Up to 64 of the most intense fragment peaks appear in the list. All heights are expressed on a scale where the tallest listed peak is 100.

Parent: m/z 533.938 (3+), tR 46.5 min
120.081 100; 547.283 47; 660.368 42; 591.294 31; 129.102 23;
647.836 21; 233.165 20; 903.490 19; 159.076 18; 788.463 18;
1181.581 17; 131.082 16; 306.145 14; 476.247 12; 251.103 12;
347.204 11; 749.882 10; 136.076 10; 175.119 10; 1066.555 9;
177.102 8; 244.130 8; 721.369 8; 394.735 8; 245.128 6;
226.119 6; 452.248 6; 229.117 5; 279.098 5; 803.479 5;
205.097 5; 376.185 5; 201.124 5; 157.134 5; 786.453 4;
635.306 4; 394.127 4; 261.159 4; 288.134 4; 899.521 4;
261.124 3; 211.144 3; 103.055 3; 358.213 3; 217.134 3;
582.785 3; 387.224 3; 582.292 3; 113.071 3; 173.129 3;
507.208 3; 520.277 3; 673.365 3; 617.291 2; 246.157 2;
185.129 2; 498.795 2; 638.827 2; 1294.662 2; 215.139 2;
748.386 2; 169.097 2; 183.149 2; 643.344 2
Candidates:
* TGFIDYDKLAETAR, probability 99%
Mods: none
Calculated monoisotopic mass: 1598.7940 Da
Explained intensity: 85%
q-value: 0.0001
Neutral mass: 1598.792 Da
Residues the ladder does not order: none
Peak annotations:
| m/z | ion |
|---|---|
| 120.081 | F immonium |
| 131.082 | a2 |
| 136.076 | Y immonium |
| 157.134 | int. LA-CO |
| 159.076 | b2 |
| 175.119 | y1 |
| 177.102 | int. GF-CO |
| 185.129 | int. LA |
| 201.124 | int. ID-CO |
| 205.097 | int. GF |
| 229.117 | int. ID |
| 233.165 | int. FI-CO |
| 244.130 | int. DK |
| 246.157 | y2 |
| 251.103 | int. DY-CO |
| 261.159 | int. FI |
| 279.098 | int. DY |
| 288.134 | b3-H2O |
| 306.145 | b3 |
| 347.204 | y3 |
| 376.185 | int. FID |
| 394.127 | int. DYD |
| 394.735 | y7++ |
| 452.248 | y8++ |
| 476.247 | y4 |
| 507.208 | int. IDYD |
| 520.277 | int. YDKL |
| 547.283 | y5 |
| 582.292 | y10-H2O++ |
| 582.785 | y10-NH3++ |
| 591.294 | y10++ |
| 638.827 | y11-H2O++ |
| 643.344 | y6-NH3 |
| 647.836 | y11++ |
| 660.368 | y6 |
| 721.369 | y12++ |
| 749.882 | y13++ |
| 788.463 | y7 |
| 903.490 | y8 |
| 1066.555 | y9 |
| 1181.581 | y10 |
| 1294.662 | y11 |

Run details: The enzyme used for digestion was trypsin. Spectra were recorded on Q Exactive using HCD fragmentation.